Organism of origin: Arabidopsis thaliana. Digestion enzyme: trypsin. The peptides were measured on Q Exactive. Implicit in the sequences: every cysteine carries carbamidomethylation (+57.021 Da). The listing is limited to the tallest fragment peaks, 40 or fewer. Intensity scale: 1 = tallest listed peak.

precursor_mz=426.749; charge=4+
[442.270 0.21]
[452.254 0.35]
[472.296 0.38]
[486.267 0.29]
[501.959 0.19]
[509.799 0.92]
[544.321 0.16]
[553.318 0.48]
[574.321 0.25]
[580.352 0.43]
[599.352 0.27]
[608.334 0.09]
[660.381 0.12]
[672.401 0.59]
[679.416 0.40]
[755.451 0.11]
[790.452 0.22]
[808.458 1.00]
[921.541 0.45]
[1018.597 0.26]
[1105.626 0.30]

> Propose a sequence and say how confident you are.
SIGKNVSPIEVKFTGK
Match confidence: 99%

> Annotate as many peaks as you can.
y4+ 452.254; y5+ 580.352; y6+ 679.416; y7+ 808.458; y8+ 921.541; y9+ 1018.597; y9++ 509.799; y10+ 1105.626; y10++ 553.318; y14+++ 501.959; b6+ 599.352; y7-H2O+ 790.452

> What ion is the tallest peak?
m/z 808.458 is labelled y7+, which refers to the last 7 residues (EVKFTGK), charge 1+.

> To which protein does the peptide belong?
Photosystem I reaction center subunit II-1, chloroplastic (psaD1, Q9S7H1), residues 188 to 203 (shared; other genes: 3).

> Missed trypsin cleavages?
Yes: after K4 and K12 (2 in all).